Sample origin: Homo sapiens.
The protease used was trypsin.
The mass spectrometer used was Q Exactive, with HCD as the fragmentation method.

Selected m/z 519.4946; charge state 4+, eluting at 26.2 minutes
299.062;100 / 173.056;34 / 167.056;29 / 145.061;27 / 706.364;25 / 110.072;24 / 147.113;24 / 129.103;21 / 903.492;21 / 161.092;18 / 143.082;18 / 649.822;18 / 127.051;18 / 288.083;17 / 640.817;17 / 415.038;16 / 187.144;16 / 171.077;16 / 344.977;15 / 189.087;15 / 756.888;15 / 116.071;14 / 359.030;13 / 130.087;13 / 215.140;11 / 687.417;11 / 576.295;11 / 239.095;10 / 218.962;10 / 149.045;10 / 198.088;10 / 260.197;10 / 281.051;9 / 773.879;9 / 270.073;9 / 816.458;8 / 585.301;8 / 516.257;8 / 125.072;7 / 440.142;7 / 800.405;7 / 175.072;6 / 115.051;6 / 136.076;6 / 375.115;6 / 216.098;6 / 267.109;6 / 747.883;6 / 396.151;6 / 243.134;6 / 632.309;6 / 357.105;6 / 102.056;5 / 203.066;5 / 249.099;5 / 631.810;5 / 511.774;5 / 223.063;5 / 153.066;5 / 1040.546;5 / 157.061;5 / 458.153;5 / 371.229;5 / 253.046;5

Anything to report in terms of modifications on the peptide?
Yes, specifically a diglycine remnant of ubiquitin on K15.

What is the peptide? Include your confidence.
DGDSTSTLEEHSEGK[GG]QIK - 99%

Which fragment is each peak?
173.06 = b2 | 145.06 = a2 | 706.36 = y11^2 | 110.07 = H immonium | 147.11 = y1 | 129.10 = y1-18 | 903.49 = y7 | 161.09 = internal ST-28 | 649.82 = y10^2 | 288.08 = b3 | 640.82 = y10-18^2 | 187.14 = internal TL-28 | 171.08 = internal ST-18 | 189.09 = internal ST | 756.89 = y12^2 | 130.09 = y1-17 | 215.14 = internal TL | 687.42 = y5 | 576.30 = y9-18^2 | 260.20 = y2 | 270.07 = b3-18 | 816.46 = y6 | 585.30 = y9^2 | 800.41 = y13^2 | 175.07 = internal DS-28 | 375.12 = b4 | 267.11 = internal EH | 747.88 = y12-18^2 | 396.15 = internal EEH | 243.13 = internal LE | 357.11 = b4-18 | 102.06 = E immonium | 203.07 = internal DS | 249.10 = internal EH-18 | 511.77 = y8-18^2 | 1040.55 = y8 | 458.15 = b5-18 | 371.23 = y3-17

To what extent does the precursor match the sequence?
Calc. m/z 519.4935, error +2.0 ppm.

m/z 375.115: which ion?
You are looking at b4 at m/z 375.115, which corresponds to the first 4 residues (DGDS), charge 1+.

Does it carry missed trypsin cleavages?
The peptide contains none.

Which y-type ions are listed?
y1, y2, y5, y6, y7, y8, y9, y10, y11, y12 and y13.